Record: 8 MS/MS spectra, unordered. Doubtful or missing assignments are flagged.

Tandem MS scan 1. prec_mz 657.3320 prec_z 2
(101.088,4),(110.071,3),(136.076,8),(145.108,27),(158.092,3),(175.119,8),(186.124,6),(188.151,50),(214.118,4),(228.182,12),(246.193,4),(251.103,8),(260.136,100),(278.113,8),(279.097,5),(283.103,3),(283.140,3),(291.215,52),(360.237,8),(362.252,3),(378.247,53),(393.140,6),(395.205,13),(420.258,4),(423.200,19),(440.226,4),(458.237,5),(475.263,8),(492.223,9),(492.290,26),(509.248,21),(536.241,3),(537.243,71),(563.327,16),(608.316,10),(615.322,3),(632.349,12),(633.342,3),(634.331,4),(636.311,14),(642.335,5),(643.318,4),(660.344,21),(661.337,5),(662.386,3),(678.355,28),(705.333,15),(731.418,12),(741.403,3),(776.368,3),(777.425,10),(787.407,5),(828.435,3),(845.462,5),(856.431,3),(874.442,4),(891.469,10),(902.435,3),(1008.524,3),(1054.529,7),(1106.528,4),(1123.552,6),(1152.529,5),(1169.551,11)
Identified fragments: {"291.215": "y1 +K(itraq4)", "378.247": "y2 +S", "492.290": "y3 +N", "563.327": "y4 +A", "678.355": "y5 +S(fo)", "777.425": "y6 +V", "891.469": "y7 +N", "1054.529": "y8 +Y", "260.136": "b1 +(itraq4)-D", "423.200": "b2 +Y", "537.243": "b3 +N", "636.311": "b4 +V", "360.237": "y2-H2O", "475.263": "y3-NH3", "660.344": "y5-H2O", "874.442": "y7-NH3", "395.205": "a2", "509.248": "a3", "608.316": "a4", "186.124": "int. NV-CO", "214.118": "int. NV", "278.113": "int. YN", "136.076": "imm. Y", "145.108": "whole tag"}
Interpretation: (itraq4)-DYNVS(fo)ANSK(itraq4)
Conf.: high, 90%
Mods: an iTRAQ 4-plex tag on the N-terminus, formylation on S5 and an iTRAQ 4-plex tag on K9
Formula: C50[13C]6H88N14[15N]2O20
Calculated monoisotopic mass: 1312.6503 Da
Share of listed intensity explained: 68%
Organism: Mus musculus

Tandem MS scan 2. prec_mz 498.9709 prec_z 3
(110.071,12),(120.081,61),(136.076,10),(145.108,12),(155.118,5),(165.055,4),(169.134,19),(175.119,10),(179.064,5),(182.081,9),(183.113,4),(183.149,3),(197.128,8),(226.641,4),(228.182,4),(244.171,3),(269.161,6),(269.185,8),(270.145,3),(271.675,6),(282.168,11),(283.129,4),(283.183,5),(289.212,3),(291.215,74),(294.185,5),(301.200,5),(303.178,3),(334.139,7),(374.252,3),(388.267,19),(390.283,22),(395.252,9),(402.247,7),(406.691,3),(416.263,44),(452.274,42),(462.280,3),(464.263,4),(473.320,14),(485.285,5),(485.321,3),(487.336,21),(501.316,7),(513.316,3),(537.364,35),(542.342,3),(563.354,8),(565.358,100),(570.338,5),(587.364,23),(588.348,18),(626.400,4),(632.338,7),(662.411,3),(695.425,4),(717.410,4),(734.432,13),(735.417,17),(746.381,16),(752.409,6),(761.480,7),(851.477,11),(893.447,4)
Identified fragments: {"291.215": "y1 +K(itraq4)", "390.283": "y2 +V", "473.320": "y3 +T(-h2o)", "587.364": "y4 +N", "294.185": "y4++", "734.432": "y5 +F", "282.168": "b1 +(itraq4)-H", "395.252": "b2 +L", "452.274": "b3 +G", "226.641": "b3++", "565.358": "b4 +L", "283.183": "b4++", "662.411": "b5 +P", "761.480": "b6 +V", "570.338": "y4-NH3", "717.410": "y5-NH3", "513.316": "y8-H2O++", "537.364": "a4", "155.118": "int. T(-h2o)V-CO", "169.134": "int. PV-CO", "183.113": "int. T(-h2o)V", "197.128": "int. PV", "110.071": "imm. H", "120.081": "imm. F", "145.108": "whole tag"}
Interpretation: (itraq4)-HLGLPVFNT(-h2o)VK(itraq4)
Conf.: high, 90%
Mods: an iTRAQ 4-plex tag on the N-terminus, dehydration on T9 and an iTRAQ 4-plex tag on K11
Formula: C66[13C]6H115N17[15N]2O15
Calculated monoisotopic mass: 1493.8962 Da
Share of listed intensity explained: 62%
Organism: Mus musculus

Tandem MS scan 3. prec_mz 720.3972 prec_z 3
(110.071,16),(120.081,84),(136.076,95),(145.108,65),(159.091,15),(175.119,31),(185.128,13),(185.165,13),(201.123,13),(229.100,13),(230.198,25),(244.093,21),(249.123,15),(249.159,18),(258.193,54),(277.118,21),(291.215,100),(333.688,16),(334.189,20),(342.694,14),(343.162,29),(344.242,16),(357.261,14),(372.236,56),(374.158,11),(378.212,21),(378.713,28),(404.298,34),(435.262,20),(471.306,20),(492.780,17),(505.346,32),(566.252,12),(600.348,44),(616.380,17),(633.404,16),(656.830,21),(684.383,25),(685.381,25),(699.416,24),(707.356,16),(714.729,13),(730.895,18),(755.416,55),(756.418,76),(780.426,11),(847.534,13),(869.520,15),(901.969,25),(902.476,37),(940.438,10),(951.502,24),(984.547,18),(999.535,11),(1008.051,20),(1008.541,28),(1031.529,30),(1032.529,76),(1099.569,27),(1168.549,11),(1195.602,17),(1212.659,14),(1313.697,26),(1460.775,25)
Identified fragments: {"291.215": "y1 +K(itraq4)", "404.298": "y2 +L", "505.346": "y3 +T", "633.404": "y4 +Q", "847.534": "y6 +TL", "984.547": "y7 +D(na)", "492.780": "y7++", "1099.569": "y8 +D", "1212.659": "y9 +I", "1313.697": "y10 +T", "1460.775": "y11 +F", "730.895": "y11++", "780.426": "y12++ +V", "901.969": "y14++ +NE", "951.502": "y15++ +V", "258.193": "b1 +(itraq4)-L", "357.261": "b2 +V", "471.306": "b3 +N", "600.348": "b4 +E", "699.416": "b5 +V", "616.380": "y4-NH3", "230.198": "a1", "714.729": "prec-NH3+++", "343.162": "int. VNE", "120.081": "imm. F", "145.108": "whole tag", "902.476": "y14++ isotope"}
Interpretation: (itraq4)-LVNEVFTIDDTLQTLK(itraq4) with a sodium ion in place of a proton (+21.982 Da); the site is not settled
Conf.: high, 90%
Organism: Mus musculus

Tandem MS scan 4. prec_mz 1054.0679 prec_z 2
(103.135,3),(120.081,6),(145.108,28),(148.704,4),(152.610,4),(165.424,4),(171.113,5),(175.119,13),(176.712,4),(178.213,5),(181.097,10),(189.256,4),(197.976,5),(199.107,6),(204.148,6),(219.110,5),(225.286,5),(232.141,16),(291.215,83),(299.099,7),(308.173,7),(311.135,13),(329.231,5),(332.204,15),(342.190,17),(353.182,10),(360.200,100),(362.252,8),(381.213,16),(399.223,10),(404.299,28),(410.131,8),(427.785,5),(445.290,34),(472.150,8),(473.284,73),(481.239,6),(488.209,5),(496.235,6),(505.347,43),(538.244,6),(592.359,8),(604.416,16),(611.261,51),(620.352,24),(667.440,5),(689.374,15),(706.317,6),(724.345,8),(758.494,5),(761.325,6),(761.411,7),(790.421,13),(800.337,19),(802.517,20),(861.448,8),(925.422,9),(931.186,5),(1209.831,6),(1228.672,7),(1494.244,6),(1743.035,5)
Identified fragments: {"291.215": "y1 +K(itraq4)", "404.299": "y2 +I", "505.347": "y3 +T", "604.416": "y4 +V", "802.517": "y6 +PT", "1228.672": "y10", "232.141": "b1 +(itraq4)-S", "360.200": "b2 +Q", "473.284": "b3 +I", "620.352": "b4 +F", "342.190": "b2-H2O", "689.374": "b5-H2O", "790.421": "b6-H2O", "204.148": "a1", "332.204": "a2", "445.290": "a3", "592.359": "a4", "171.113": "int. PT-CO", "181.097": "int. PT-H2O", "199.107": "int. PT", "299.099": "int. SD(-h2o)N", "399.223": "int. PTVT", "120.081": "imm. F", "145.108": "whole tag"}
Interpretation: (itraq4)-SQIFSTASD(-h2o)NQPTVTIK(itraq4)
Conf.: very low, 25%
Other contenders: (itraq4)-SQIFS(-h2o)TASDNQPTVTIK(itraq4), very low, 25%; (itraq4)-SQIFSTAS(-h2o)DNQPTVTIK(itraq4), very low, 25%; (itraq4)-SQIFST(-h2o)ASDNQPTVTIK(itraq4), very low, 15%
Same sequence; the site is what is uncertain.
Organism: Mus musculus

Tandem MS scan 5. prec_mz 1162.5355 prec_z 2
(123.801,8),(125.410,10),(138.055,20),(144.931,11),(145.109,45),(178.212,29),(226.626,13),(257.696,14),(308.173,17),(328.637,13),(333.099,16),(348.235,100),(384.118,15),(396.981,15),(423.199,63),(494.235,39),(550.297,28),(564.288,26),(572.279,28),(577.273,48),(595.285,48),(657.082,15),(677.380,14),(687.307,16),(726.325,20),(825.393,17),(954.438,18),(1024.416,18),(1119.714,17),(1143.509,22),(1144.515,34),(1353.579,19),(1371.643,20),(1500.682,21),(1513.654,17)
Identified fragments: {"348.235": "y2 +GK(itraq4)", "572.279": "y4 +SD(na)", "687.307": "y5 +D", "1143.509": "y9", "308.173": "b1 +(itraq4)-Y", "423.199": "b2 +D", "494.235": "b3 +A", "595.285": "b4 +T", "726.325": "b5 +M", "825.393": "b6 +V", "954.438": "b7 +E", "577.273": "b4-H2O", "145.109": "whole tag"}
Interpretation: (itraq4)-YDATMVEINPMVEDSDGK(itraq4), carrying a sodium ion in place of a proton (+21.982 Da) at an undetermined site
Conf.: high, 90%
Organism: Mus musculus

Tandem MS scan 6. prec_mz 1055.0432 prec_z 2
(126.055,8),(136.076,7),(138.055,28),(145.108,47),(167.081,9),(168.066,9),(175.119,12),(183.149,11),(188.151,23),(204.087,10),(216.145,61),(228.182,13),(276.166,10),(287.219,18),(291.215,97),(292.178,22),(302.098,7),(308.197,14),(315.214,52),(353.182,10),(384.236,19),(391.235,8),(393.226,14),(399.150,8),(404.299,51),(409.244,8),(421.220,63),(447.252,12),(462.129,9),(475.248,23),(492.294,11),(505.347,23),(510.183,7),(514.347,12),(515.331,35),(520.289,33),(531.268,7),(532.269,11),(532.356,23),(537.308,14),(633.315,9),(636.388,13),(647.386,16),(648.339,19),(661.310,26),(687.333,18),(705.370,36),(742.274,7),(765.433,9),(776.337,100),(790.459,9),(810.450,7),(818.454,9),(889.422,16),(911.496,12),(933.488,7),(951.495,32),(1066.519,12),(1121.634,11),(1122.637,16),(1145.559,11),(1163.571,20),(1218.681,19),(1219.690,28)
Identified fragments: {"291.215": "y1 +K(itraq4)", "404.299": "y2 +L", "505.347": "y3 +T", "636.388": "y4 +M", "765.433": "y5 +E", "951.495": "y7 +GE", "1066.519": "y8 +N(deam)", "1163.571": "y9 +P", "292.178": "b1 +(itraq4)-F", "421.220": "b2 +E", "520.289": "b3 +V", "705.370": "b5 +QG", "818.454": "b6 +L", "933.488": "y7-H2O", "1145.559": "y9-H2O", "393.226": "a2", "492.294": "a3", "790.459": "a6", "302.098": "int. N(deam)GE", "399.150": "int. PN(deam)GE", "145.108": "whole tag"}
Interpretation: (itraq4)-FEVQGLQPN(deam)GEEMTLK(itraq4)
Conf.: high, 90%
Mods: an iTRAQ 4-plex tag on the N-terminus, deamidation on N9 and an iTRAQ 4-plex tag on K16
Formula: C87[13C]6H149N21[15N]2O30S
Calculated monoisotopic mass: 2108.0703 Da
Share of listed intensity explained: 40%
Organism: Mus musculus

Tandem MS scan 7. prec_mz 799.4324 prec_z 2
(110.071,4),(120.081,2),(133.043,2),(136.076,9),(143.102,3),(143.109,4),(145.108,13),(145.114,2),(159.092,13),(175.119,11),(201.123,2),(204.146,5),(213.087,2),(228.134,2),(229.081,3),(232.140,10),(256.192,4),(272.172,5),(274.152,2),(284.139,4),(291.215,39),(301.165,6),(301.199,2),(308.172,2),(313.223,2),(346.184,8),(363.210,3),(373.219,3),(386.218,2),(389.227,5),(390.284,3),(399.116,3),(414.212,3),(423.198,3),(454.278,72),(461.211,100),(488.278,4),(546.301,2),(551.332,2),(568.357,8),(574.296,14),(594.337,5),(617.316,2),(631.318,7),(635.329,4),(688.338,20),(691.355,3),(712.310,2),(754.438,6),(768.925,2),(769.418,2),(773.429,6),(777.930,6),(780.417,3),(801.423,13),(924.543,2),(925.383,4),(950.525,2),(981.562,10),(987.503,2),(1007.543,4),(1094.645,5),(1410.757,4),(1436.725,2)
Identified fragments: {"291.215": "y1 +K(itraq4)", "454.278": "y2 +Y", "232.140": "b1 +(itraq4)-S", "346.184": "b2 +N", "461.211": "b3 +D", "574.296": "b4 +I", "631.318": "b5 +G", "688.338": "b6 +G", "801.423": "b7 +L", "987.503": "b8 +W", "594.337": "y3-NH3", "780.417": "y4-NH3", "950.525": "y6-NH3", "1007.543": "y7-NH3", "204.146": "a1", "546.301": "a4", "773.429": "a7", "228.134": "int. IGG", "414.212": "int. GGLW", "136.076": "imm. Y", "159.092": "imm. W", "145.108": "whole tag"}
Interpretation: (itraq4)-SNDIGGLWR(cit)YK(itraq4)
Conf.: high, 90%
Mods: an iTRAQ 4-plex tag on the N-terminus, citrullination on R9 and an iTRAQ 4-plex tag on K11
Formula: C67[13C]6H112N18[15N]2O20
Calculated monoisotopic mass: 1596.8504 Da
Share of listed intensity explained: 70%
Organism: Mus musculus

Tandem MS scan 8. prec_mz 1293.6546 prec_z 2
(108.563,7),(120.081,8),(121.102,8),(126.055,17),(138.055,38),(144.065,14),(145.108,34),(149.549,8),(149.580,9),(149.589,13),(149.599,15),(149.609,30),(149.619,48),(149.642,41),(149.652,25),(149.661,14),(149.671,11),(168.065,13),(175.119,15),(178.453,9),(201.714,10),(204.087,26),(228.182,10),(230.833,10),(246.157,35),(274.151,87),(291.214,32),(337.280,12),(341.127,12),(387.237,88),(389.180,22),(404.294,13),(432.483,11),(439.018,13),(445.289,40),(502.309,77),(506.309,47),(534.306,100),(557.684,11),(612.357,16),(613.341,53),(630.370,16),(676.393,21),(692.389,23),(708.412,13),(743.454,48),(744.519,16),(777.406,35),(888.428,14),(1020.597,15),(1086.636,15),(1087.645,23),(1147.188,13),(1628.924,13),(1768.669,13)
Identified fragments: {"291.214": "y1 +K(itraq4)", "445.289": "y3 +PG", "502.309": "y4 +G", "630.370": "y5 +Q", "743.454": "y6 +L", "274.151": "b1 +(itraq4)-E", "387.237": "b2 +I", "534.306": "b3 +F", "777.406": "b5 +WG", "613.341": "y5-NH3", "246.157": "a1", "506.309": "a3", "120.081": "imm. F", "145.108": "whole tag"}
Interpretation: (itraq4)-EIFWGPC(cam)TPYQ(deam)YRLQGPGK(itraq4)
Conf.: moderate, 70%
Other contenders: (itraq4)-EIFWGPC(cam)TPYQYRLQGPGK(itraq4) selected as M+1, very low, 20%
Either deamidation, or the instrument picked a heavier isotope.
Organism: Mus musculus

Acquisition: Organism: Mus musculus. Sample conditions: material: sperm; itraq mix: Cmtm4 knockout and wild type. Protein cleavage by trypsin. Measured on Q Exactive.